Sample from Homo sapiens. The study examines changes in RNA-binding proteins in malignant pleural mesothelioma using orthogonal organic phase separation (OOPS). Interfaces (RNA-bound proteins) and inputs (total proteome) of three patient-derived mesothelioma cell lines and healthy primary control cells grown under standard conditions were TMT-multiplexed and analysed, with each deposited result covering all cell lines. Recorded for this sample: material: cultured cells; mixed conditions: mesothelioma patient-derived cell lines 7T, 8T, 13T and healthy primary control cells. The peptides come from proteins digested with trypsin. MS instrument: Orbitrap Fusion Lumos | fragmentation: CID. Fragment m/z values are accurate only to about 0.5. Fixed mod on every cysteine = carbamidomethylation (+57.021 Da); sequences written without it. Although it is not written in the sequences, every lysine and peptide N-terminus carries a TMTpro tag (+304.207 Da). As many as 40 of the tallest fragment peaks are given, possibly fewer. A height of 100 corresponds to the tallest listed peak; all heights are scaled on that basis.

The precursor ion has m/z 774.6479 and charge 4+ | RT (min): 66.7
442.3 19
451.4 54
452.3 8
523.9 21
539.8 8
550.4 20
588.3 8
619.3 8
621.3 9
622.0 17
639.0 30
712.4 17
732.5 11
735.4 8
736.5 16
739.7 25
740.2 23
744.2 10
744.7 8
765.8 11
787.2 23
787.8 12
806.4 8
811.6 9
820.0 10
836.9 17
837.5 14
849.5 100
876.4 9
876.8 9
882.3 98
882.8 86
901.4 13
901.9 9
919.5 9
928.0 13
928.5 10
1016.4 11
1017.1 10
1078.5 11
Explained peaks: 451.4 is y_1 +K | 523.9 is y_3++ +YK | 588.3 is y_4++ +E | 639.0 is y_5++ +T | 820.0 is y_8++ +NTF | 928.0 is y_10++ +SE | 619.3 is b_3 +GQE | 732.5 is b_4 +L | 1078.5 is b_7 +CAD | 539.8 is b_7++ | 836.9 is b_12++ | 901.4 is b_13-H2O++ | 452.3 is y_1 13C
ID: GQELCADYSENTFTEYKK
Chance of being right: 0.99
Modifications: only the fixed ones; Monoisotopic mass: 3094.5739 Da; Precursor mass error: -3.7 ppm; Observed mass: 3094.562 Da